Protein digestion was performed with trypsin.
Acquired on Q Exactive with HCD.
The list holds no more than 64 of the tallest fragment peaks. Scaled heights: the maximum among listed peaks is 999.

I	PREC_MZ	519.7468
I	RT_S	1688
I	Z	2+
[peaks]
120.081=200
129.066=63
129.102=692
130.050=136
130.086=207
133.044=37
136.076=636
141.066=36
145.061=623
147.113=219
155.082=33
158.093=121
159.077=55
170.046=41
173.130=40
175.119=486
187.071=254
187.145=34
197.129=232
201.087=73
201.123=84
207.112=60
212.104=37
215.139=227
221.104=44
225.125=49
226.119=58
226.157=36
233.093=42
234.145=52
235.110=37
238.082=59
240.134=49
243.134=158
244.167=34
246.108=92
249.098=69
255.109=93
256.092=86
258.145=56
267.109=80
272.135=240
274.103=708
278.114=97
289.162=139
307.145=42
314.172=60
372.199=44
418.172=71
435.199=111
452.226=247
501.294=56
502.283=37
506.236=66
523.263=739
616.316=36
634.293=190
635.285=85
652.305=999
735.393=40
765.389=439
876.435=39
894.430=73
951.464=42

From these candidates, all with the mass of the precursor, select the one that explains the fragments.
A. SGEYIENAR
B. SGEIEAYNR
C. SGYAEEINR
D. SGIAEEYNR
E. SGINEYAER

The answer is SGEIEAYNR, option B.

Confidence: almost certain, 99%
Annotation: 136.076 imm. Y | 145.061 b2+ | 158.093 y1-NH3+ | 159.077 internal-GE-CO | 175.119 y1+ | 187.071 internal-GE | 201.087 internal-EA | 207.112 internal-AY-CO | 215.139 internal-EI-CO | 225.125 internal-EI-H2O | 235.110 internal-AY | 243.134 internal-EI | 246.108 a3+ | 256.092 b3-H2O+ | 272.135 y2-NH3+ | 274.103 b3+ | 278.114 internal-YN | 289.162 y2+ | 314.172 internal-IEA | 435.199 y3-NH3+ | 452.226 y3+ | 506.236 y4-NH3+ | 523.263 y4+ | 634.293 y5-H2O+ | 652.305 y5+ | 765.389 y6+ | 894.430 y7+